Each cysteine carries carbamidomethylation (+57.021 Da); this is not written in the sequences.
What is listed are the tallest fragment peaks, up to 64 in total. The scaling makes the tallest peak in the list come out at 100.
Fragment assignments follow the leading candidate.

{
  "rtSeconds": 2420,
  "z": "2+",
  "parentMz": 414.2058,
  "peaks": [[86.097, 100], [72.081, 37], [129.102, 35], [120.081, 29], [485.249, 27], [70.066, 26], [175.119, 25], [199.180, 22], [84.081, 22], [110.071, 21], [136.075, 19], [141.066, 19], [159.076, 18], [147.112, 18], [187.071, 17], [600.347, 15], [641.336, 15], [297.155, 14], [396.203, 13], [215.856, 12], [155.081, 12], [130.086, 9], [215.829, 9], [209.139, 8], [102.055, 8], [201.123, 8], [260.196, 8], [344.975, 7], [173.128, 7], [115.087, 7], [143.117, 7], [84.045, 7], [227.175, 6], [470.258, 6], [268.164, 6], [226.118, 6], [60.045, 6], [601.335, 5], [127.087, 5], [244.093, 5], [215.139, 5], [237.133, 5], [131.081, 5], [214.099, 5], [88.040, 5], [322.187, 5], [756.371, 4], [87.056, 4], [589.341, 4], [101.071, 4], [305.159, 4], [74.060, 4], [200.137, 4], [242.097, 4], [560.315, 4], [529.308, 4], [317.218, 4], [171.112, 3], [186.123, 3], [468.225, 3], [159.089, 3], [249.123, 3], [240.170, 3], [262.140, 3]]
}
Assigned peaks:
y1 +R: 175.119
y2 +F: 322.187
y3 +Y: 485.249
y5 +GV: 641.336
y6 +D: 756.371
b2 +AD: 187.071
b3 +G: 244.093
y2-NH3: 305.159
y3-NH3: 468.225
a2: 159.076
immonium V: 72.081
immonium D: 88.040
immonium F: 120.081
immonium Y: 136.075
ID: ADGVYFR
P(correct): 99%
Not ruled out: none close
Cleavages seen: 6 of 6; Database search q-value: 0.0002; Precursor neutral mass: 826.397 Da; Order not fixed by the main ion series: none

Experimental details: Proteolysis: trypsin. Fragmentation by HCD; spectra measured on Q Exactive HF-X.